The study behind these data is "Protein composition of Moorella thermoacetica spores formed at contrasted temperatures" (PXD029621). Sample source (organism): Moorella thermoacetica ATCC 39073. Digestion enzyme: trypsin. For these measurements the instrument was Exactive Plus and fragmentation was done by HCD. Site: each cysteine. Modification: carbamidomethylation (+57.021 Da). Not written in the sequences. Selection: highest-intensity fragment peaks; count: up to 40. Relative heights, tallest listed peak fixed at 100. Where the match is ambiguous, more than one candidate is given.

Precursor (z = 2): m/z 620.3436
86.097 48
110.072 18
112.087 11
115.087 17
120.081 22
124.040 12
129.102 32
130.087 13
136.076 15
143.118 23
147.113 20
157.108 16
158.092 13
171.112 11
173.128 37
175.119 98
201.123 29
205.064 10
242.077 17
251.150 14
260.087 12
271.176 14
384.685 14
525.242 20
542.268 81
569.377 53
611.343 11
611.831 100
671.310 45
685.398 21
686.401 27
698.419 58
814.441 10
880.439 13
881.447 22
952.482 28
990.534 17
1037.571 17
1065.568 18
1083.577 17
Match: RGNVDEPLAIR 99%
Molecular formula: C52H90N18O17; Precursor mass error: -0.4 ppm; Intensity explained: 64%; Bond coverage: 7 of 10; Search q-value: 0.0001
Ions assigned: y1 (175.119), y5 (569.377), y6 (698.419), y10 (1083.577), b5 (542.268), b6 (671.310), b7++ (384.685), b8 (881.447), b9 (952.482), b10 (1065.568), y1-H2O (157.108), y1-NH3 (158.092), y2-NH3 (271.176), b5-NH3 (525.242), a10 (1037.571), p-H2O++ (611.343), p-NH3++ (611.831), imm. L/I (86.097), imm. R-NH3 (112.087)